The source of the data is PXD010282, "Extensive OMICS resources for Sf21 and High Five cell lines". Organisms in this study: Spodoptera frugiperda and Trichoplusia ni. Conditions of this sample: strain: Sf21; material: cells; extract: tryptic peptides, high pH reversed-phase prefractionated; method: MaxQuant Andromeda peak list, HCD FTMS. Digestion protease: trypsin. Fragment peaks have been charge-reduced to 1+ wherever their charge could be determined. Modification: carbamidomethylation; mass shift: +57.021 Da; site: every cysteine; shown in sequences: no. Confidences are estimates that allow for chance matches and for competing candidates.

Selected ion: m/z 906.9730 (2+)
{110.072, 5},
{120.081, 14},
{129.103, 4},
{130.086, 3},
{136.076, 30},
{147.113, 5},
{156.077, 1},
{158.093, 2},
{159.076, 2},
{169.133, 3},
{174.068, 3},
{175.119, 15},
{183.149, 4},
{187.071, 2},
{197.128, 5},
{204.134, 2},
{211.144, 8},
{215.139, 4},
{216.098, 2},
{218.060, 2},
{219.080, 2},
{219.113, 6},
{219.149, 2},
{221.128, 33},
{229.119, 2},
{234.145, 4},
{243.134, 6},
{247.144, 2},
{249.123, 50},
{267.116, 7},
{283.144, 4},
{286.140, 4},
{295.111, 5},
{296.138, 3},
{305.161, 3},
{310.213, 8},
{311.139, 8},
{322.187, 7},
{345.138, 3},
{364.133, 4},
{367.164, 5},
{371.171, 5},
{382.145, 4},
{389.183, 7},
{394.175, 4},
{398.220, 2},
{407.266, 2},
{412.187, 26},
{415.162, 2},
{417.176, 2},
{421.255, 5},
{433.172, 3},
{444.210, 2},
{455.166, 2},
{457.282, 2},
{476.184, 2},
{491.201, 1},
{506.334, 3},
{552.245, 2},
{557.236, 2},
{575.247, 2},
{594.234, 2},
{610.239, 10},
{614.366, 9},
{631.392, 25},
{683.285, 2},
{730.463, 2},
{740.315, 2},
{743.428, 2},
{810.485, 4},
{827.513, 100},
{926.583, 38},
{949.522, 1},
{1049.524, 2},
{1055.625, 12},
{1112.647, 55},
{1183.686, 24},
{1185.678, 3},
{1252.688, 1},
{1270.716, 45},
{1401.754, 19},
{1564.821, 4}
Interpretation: TFYMSAGEVPVPIVFR (very strong, 99%)
Molecular formula: C86H129N19O22S; Monoisotopic mass: 1811.9280 Da; Precursor error: +1.9 ppm; Observed mass: 1811.931 Da; Order not shown by the fragments: T1-F2, P12-I13
Labelled peaks: 120.081 [imm F], 136.076 [imm Y], 158.093 [y1-NH3], 159.076 [SA internal], 169.133 [VP-CO internal], 175.119 [y1], 183.149 [PI-CO internal], 187.071 [GE internal], 197.128 [VP internal], 211.144 [PI internal], 216.098 [SAG internal], 219.080 [MS internal], 219.149 [VF-CO internal], 221.128 [a2], 229.119 [EV internal], 247.144 [VF internal], 249.123 [b2], 267.116 [YM-CO internal], 283.144 [FY-CO internal], 286.140 [GEV internal], 295.111 [YM internal], 305.161 [y2-NH3], 310.213 [VPI internal], 311.139 [FY internal], 322.187 [y2], 345.138 [SAGE internal], 364.133 [YMS-H2O internal], 382.145 [YMS internal], 394.175 [b3-H2O], 407.266 [PVPI internal], 412.187 [b3], 421.255 [y3], 457.282 [PIVF internal], 506.334 [PVPIV internal], 614.366 [y5-NH3], 631.392 [y5], 683.285 [b6-H2O], 730.463 [y6], 810.485 [y7-NH3], 827.513 [y7], 926.583 [y8], 1055.625 [y9], 1112.647 [y10], 1183.686 [y11], 1270.716 [y12], 1401.754 [y13], 1564.821 [y14]